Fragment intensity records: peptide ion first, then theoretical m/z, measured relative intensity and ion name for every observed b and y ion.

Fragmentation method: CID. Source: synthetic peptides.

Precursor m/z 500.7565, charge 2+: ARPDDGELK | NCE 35
147.113 6 y1
228.146 4 b2
260.197 42 y2
281.148 1 y5^2+
325.198 1 b3
371.162 3 b7^2+
387.187 5 y7^2+
389.239 1 y3
440.225 19 b4
446.261 42 y4
465.238 19 y8^2+
555.252 45 b5
561.288 24 y5
612.274 7 b6
741.316 100 b7
773.368 29 y7
854.400 41 b8
929.469 1 y8

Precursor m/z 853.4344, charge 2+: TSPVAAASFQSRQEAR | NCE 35
246.156 25 y2
286.140 1 b3
375.199 5 y3
385.208 5 b4
456.245 1 b5
503.257 12 y4
511.262 3 y8^2+
527.282 6 b6
554.778 9 y9^2+
590.297 12 y10^2+
598.320 4 b7
602.309 15 b12^2+
659.358 12 y5
661.334 10 y12^2+
666.339 1 b13^2+
685.352 6 b8
710.868 10 y13^2+
746.390 27 y6
759.395 55 y14^2+
766.379 5 b15^2+
802.911 16 y15^2+
832.420 33 b9
874.449 4 y7
960.479 2 b10
1021.517 11 y8
1047.510 3 b11
1108.549 7 y9
1179.587 7 y10
1203.612 15 b12
1250.624 2 y11
1321.661 4 y12
1331.670 7 b13
1420.729 2 y13
1460.713 100 b14
1517.782 4 y14
1531.750 31 b15

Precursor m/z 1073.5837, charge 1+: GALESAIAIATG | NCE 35
361.208 1 y4
371.193 1 b4
432.245 1 y5
458.225 1 b5
529.262 1 b6
545.329 1 y6
616.366 1 y7
642.346 7 b7
703.398 1 y8
713.383 26 b8
826.467 64 b9
832.441 1 y9
897.504 60 b10
945.525 1 y10
998.552 100 b11
1016.562 1 y11

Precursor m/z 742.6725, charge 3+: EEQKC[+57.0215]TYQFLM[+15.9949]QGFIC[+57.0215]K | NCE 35
258.127 1 b4^2+
259.092 1 b2
284.152 1 y4^2+
307.143 55 y2
338.142 1 b5^2+
376.692 3 y6^2+
387.151 1 b3
420.228 31 y3
450.209 10 y7^2+
470.197 3 b7^2+
506.751 17 y8^2+
515.246 4 b4
534.227 13 b8^2+
567.296 26 y4
580.286 16 y9^2+
607.761 18 b9^2+
624.317 42 y5
644.315 16 y10^2+
664.303 21 b10^2+
737.821 1 b11^2+
752.376 23 y6
776.324 5 b6
776.370 5 y12^2+
801.850 25 b12^2+
830.361 27 b13^2+
856.386 4 y13^2+
899.411 50 y7
903.895 42 b14^2+
920.433 5 y14^2+
939.388 9 b7
960.437 100 b15^2+
984.462 8 y15^2+
1012.495 20 y8
1040.452 35 b16^2+
1048.984 1 y16^2+
1067.446 9 b8
1159.564 16 y9
1214.515 5 b9
1287.622 3 y10
1327.599 4 b10
1474.634 1 b11

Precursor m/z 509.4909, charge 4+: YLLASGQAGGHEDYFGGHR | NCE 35
156.593 1 y2^2+
175.119 1 y1
185.103 5 y3^2+
213.614 1 y4^2+
246.122 1 y6^3+
277.155 52 b2
284.465 1 y7^3+
287.148 3 y5^2+
312.178 1 y2
327.479 1 y8^3+
368.680 9 y6^2+
369.199 9 y3
373.165 1 y9^3+
390.239 12 b3
392.172 2 y10^3+
411.179 2 y11^3+
426.193 12 y7^2+
426.221 12 y4
461.276 7 b4
477.545 3 y13^3+
496.552 19 y14^3+
528.267 3 b11^2+
548.308 2 b5
549.242 100 y16^3+
559.244 1 y9^2+
573.289 4 y5
605.329 1 b6
616.266 11 y11^2+
624.631 14 y18^3+
650.302 7 b13^2+
651.784 17 y12^2+
731.833 7 b14^2+
733.388 2 b7
736.353 2 y6
744.324 9 y14^2+
787.840 45 y15^2+
804.425 1 b8
823.359 7 y16^2+
833.878 1 b16^2+
851.379 1 y7
861.446 1 b9
918.468 1 b10
980.422 1 y8
1174.502 1 y10
1299.596 1 b13

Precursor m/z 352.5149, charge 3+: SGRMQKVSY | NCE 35
145.061 4 b2
151.085 2 b3^2+
182.081 42 y1
216.605 3 b4^2+
269.113 13 y2
280.634 7 b5^2+
301.162 11 b3
312.671 1 y5^2+
344.682 6 b6^2+
368.182 3 y3
378.191 4 y6^2+
394.216 18 b7^2+
432.202 4 b4
437.732 100 b8^2+
456.242 29 y7^2+
484.753 94 y8^2+
496.277 20 y4
560.261 9 b5
624.335 6 y5
688.356 1 b6
755.376 1 y6
787.424 1 b7

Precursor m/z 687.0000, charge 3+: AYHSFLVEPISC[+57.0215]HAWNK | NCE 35
224.121 1 y3^2+
230.103 1 b4^2+
235.108 2 b2
261.156 4 y2
303.637 1 b5^2+
328.169 3 y5^2+
360.179 2 b6^2+
372.167 20 b3
408.185 2 y6^2+
409.713 3 b7^2+
447.235 10 y3
451.701 9 y7^2+
459.199 9 b4
474.235 5 b8^2+
508.243 2 y8^2+
518.272 9 y4
522.761 17 b9^2+
556.769 100 y9^2+
579.303 6 b10^2+
606.267 8 b5
621.290 15 y10^2+
622.819 7 b11^2+
655.331 17 y5
719.351 19 b6
727.366 21 y12^2+
771.364 4 b13^2+
800.901 21 y13^2+
806.882 11 b14^2+
815.362 10 y6
818.420 24 b7
844.417 66 y14^2+
899.922 10 b15^2+
902.394 38 y7
912.946 22 y15^2+
947.462 40 b8
956.944 19 b16^2+
994.478 1 y16^2+
1015.478 6 y8
1044.515 1 b9
1112.531 32 y9
1157.599 5 b10
1241.573 4 y10
1244.631 1 b11
1340.642 1 y11
1404.662 1 b12
1453.726 1 y12
1541.721 1 b13

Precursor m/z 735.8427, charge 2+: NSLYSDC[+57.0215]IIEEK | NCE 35
276.155 8 y2
315.166 41 b3
396.202 1 y6^2+
405.198 23 y3
478.230 19 b4
497.232 1 y8^2+
518.282 17 y4
565.262 5 b5
578.763 3 y9^2+
631.366 6 y5
635.305 23 y10^2+
678.821 4 y11^2+
680.289 6 b6
791.397 14 y6
840.319 2 b7
906.424 21 y7
953.403 7 b8
993.456 100 y8
1066.487 18 b9
1156.519 86 y9
1195.530 9 b10
1269.603 14 y10
1324.573 5 b11
1356.635 1 y11

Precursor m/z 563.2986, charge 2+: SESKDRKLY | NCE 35
182.081 4 y1
217.082 6 b2
274.122 1 b5^2+
290.184 1 y4^2+
295.165 6 y2
304.114 1 b3
347.698 1 y5^2+
352.172 1 b6^2+
411.745 5 y6^2+
416.220 16 b7^2+
423.260 3 y3
432.209 3 b4
455.261 100 y7^2+
472.762 71 b8^2+
519.783 2 y8^2+
547.236 16 b5
579.361 25 y4
694.388 21 y5
703.337 3 b6
822.483 5 y6
831.432 11 b7
909.515 14 y7
944.516 8 b8
1038.558 1 y8

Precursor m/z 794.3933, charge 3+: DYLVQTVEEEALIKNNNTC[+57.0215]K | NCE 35
279.098 12 b2
307.143 1 y2
318.642 1 y5^2+
392.182 18 b3
408.191 1 y3
439.711 3 y7^2+
491.250 11 b4
496.253 1 y8^2+
522.234 1 y4
552.795 1 y9^2+
588.314 1 y10^2+
619.309 3 b5
636.277 1 y5
652.835 2 y11^2+
717.356 3 y12^2+
720.356 3 b6
750.320 4 y6
781.878 12 y13^2+
816.430 1 b14^2+
819.425 3 b7
831.412 12 y14^2+
873.451 2 b15^2+
878.415 1 y7
881.936 38 y15^2+
930.473 3 b16^2+
945.965 100 y16^2+
948.467 4 b8
987.494 5 b17^2+
991.499 1 y8
995.499 76 y17^2+
1038.018 1 b18^2+
1052.041 49 y18^2+
1077.510 1 b9
1104.583 1 y9
1118.034 3 b19^2+
1133.573 1 y19^2+
1175.620 1 y10
1206.552 1 b10
1277.590 1 b11
1304.663 1 y11
1390.674 1 b12
1433.705 1 y12
1503.758 1 b13
1631.853 1 b14

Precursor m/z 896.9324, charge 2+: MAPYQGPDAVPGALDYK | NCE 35
300.138 1 b3
310.176 4 y2
425.203 2 y3
463.201 1 b4
467.256 1 y9^2+
538.287 2 y4
573.295 1 y11^2+
591.260 4 b5
609.324 1 y5
648.281 3 b6
665.836 3 y13^2+
666.346 3 y6
745.334 2 b7
747.367 1 y14^2+
763.398 66 y7
795.894 100 y15^2+
831.412 3 y16^2+
860.361 2 b8
862.467 6 y8
931.398 3 b9
933.504 5 y9
1030.466 37 b10
1048.531 1 y10
1127.519 1 b11
1145.584 10 y11
1184.541 3 b12
1202.605 22 y12
1255.578 3 b13
1330.664 2 y13
1368.662 2 b14
1483.689 2 b15
1493.727 1 y14
1590.780 1 y15
1646.752 1 b16

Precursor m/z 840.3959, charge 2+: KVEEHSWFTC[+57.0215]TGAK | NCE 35
275.171 5 y3
357.213 7 b3
376.219 10 y4
486.256 10 b4
522.251 2 b8^2+
529.242 1 y9^2+
536.250 17 y5
572.775 2 b9^2+
597.772 18 y10^2+
623.315 39 b5
637.297 43 y6
662.293 7 y11^2+
703.314 5 b11^2+
710.347 18 b6
726.814 36 y12^2+
731.825 8 b12^2+
767.343 43 b13^2+
776.348 79 y13^2+
784.366 53 y7
896.426 19 b7
970.445 55 y8
1043.495 22 b8
1057.477 100 y9
1144.542 15 b9
1194.536 69 y10
1304.573 8 b10
1323.579 28 y11
1405.620 8 b11
1452.621 15 y12
1462.642 5 b12
1533.679 6 b13
1551.690 4 y13

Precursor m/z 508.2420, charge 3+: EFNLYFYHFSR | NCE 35
175.119 1 y1
205.113 1 y3^2+
262.151 2 y2
273.643 9 y4^2+
277.118 2 b2
355.174 19 y5^2+
391.161 1 b3
409.219 12 y3
428.709 100 y6^2+
510.240 12 y7^2+
546.278 19 y4
566.782 15 y8^2+
623.804 23 y9^2+
631.287 1 b9^2+
667.309 1 b5
697.338 1 y10^2+
709.342 26 y5
814.377 1 b6
856.410 2 y6
977.440 1 b7